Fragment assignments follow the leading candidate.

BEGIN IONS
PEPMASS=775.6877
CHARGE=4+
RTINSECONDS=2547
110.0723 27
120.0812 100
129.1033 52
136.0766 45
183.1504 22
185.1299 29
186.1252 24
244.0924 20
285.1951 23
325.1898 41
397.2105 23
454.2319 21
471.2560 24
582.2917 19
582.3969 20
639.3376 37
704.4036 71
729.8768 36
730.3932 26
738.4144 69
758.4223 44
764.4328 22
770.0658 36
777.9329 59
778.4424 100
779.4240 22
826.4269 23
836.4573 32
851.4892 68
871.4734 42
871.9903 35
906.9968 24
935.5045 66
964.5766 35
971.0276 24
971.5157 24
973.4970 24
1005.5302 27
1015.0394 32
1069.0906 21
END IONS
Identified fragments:
- 120.08: F immonium
- 129.10: y1-18
- 136.08: Y immonium
- 185.13: internal IA
- 186.13: b2
- 244.09: internal NE
- 285.20: b3
- 325.19: internal PIN
- 397.21: y3
- 454.23: internal PINE
- 582.29: internal PINEQ
- 582.40: b6
- 639.34: y5
- 704.40: b13^2+
- 738.41: y6
- 764.43: y13-18^2+
- 777.93: b14^2+
- 851.49: y7
- 964.58: y8
Ranked matches:
  GKVIALPTREDVQFPINEQLIVELYSK (fairly high)
PTMs: none
Calculated mass: 3098.7016 Da
Share of listed intensity explained: 52%
Backbone bonds with an ion: 10 of 26
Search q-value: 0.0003
Order taken from the database: G1-K2, I4-L6, P7-Q13, P15-Q19, E23-L24, Y25-K27

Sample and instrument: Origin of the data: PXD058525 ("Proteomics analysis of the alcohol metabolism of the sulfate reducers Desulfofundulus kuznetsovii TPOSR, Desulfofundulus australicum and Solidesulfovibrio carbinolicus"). Conditions of this sample: material: cells; genotype: wild type; treatment: electron donor: methanol; dose: 20 mM; medium: sulfate basal medium with cobalt and vitamin B12; time: mid-exponential phase. Protein digestion was performed with trypsin. MS instrument: Orbitrap Exploris 480 | fragmentation: HCD.